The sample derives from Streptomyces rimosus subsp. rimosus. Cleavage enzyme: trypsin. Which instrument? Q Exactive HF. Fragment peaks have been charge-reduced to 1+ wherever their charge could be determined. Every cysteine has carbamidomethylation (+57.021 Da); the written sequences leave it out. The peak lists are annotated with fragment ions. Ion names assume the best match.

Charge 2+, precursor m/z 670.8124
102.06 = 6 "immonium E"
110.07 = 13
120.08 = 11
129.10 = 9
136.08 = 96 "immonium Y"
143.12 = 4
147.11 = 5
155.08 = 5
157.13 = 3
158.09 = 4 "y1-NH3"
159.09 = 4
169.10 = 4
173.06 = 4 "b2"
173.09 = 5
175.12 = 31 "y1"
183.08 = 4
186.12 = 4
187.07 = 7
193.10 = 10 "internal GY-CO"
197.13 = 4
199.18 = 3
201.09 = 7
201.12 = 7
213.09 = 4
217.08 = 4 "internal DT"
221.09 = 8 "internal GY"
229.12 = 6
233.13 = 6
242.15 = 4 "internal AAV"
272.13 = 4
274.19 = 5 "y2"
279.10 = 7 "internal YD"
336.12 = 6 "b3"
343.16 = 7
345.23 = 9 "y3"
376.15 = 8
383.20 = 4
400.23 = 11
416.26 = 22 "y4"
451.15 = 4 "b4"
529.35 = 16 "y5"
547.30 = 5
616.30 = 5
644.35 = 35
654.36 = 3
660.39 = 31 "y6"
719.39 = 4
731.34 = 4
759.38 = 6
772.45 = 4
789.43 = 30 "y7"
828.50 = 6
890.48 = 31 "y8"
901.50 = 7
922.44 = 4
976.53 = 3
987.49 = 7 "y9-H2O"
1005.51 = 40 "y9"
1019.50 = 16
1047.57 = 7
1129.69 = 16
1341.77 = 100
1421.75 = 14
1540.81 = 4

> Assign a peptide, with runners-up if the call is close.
{"DGYDTEMIAAVR": "99%"}

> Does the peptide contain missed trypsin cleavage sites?
Missed sites: 0.